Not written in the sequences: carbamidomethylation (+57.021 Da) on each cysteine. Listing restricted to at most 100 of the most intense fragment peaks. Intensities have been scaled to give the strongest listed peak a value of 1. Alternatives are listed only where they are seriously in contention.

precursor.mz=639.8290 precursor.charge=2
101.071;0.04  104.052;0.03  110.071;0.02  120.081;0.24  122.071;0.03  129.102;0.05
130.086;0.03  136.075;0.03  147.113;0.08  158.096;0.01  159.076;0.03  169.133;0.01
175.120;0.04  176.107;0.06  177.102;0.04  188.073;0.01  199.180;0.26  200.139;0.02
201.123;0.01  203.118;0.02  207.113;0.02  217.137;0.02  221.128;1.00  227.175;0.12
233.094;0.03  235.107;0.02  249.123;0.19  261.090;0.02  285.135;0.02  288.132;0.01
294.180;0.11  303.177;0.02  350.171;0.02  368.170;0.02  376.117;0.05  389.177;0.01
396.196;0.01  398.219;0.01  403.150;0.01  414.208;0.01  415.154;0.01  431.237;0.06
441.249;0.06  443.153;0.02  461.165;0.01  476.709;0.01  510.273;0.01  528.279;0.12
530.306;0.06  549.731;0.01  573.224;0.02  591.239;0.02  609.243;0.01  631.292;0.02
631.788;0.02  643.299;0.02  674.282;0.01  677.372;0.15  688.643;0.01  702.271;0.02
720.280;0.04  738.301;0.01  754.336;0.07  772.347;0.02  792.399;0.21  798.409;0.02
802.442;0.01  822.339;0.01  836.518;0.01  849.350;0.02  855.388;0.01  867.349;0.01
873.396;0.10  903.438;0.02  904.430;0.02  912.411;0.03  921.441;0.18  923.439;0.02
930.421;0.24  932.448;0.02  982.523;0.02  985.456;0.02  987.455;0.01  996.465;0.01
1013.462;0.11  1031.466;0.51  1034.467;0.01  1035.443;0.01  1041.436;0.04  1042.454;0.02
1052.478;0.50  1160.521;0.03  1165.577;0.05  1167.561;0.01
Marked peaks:
175.120,y1
303.177,y2
431.237,y3
530.306,y4
677.372,y5
792.399,y6
921.441,y7
1052.478,y8
1165.577,y9
227.175,b2
414.208,y3-NH3
903.438,y7-H2O
1034.467,y8-H2O
1035.443,y8-NH3
199.180,a2
376.117,int MED
101.071,immonium Q
104.052,immonium M
120.081,immonium F
Top hit: LIMEDFVQQR [firm]
Mods: none
Elemental formula: C56H91N15O17S
Calculated mass: 1277.6438 Da
Intensity explained: 35%

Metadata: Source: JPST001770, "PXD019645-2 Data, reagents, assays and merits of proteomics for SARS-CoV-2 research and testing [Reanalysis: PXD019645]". The proteins were cleaved with trypsin. The instrument in this experiment was Orbitrap Fusion Lumos.